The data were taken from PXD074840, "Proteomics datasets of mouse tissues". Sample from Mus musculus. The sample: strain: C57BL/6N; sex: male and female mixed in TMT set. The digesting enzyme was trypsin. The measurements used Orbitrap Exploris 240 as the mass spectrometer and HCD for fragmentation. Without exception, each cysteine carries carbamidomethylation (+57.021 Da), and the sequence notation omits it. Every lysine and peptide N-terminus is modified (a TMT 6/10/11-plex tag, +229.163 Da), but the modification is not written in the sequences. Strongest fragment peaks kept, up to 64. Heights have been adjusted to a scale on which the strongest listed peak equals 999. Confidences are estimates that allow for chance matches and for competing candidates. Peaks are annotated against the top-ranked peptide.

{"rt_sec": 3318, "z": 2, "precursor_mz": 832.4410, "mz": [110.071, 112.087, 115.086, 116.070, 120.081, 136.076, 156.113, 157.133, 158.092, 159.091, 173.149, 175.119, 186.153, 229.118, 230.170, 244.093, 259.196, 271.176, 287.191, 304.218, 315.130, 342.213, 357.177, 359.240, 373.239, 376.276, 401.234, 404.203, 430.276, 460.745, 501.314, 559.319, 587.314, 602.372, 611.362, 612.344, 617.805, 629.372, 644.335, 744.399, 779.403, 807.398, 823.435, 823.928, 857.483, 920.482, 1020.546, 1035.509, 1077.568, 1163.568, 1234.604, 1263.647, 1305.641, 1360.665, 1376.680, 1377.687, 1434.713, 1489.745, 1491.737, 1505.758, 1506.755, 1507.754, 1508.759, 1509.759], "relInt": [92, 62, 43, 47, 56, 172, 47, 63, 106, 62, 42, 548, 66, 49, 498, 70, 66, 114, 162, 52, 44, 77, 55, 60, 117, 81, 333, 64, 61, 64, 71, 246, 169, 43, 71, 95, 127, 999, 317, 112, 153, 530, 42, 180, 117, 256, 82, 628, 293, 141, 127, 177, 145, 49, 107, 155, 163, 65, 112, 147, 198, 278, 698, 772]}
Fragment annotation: y1 +R at 175.119, y3 +AL at 359.240, y4 +A at 430.276, y5 +A at 501.314, y6 +Q at 629.372, y7 +D at 744.399, y8 +L at 857.483, y9 +Y at 1020.546, y10 +G at 1077.568, y11 +W at 1263.647, y12 +N at 1377.687, b1 +G at 287.191, b2 +N at 401.234, b3 +W at 587.314, b4 +G at 644.335, b5 +Y at 807.398, b6 +L at 920.482, b7 +D at 1035.509, b8 +Q at 1163.568, b9 +A at 1234.604, b10 +A at 1305.641, b11 +A at 1376.680, y1-NH3 at 158.092, y2-NH3 at 271.176, y3-NH3 at 342.213, y6-NH3 at 612.344, y12-NH3 at 1360.665, a1 at 259.196, a2 at 373.239, a3 at 559.319, a5 at 779.403, parent-H2O++ at 823.435, parent-NH3++ at 823.928, internal LD at 229.118, internal DQ at 244.093, internal DQA at 315.130, internal LDQ at 357.177, immonium R-NH3 at 112.087, immonium Y at 136.076, immonium W at 159.091, whole tag at 230.170
Likeliest peptide: GNWGYLDQAAALR
Estimated confidence: confident
Alternative assignments: nothing close
PTMs: only the fixed ones
Elemental formula: C72[13C]4H115N20[15N]O21
Theoretical neutral mass: 1662.8681 Da
Precursor mass error: -0.4 ppm
Share of listed intensity explained: 70%
Backbone bonds with an ion: 12 of 12
From protein: Acylcarnitine hydrolase (Ces2c, Q91WG0)
Position in protein: 196-208
Neutral mass: 1662.867 Da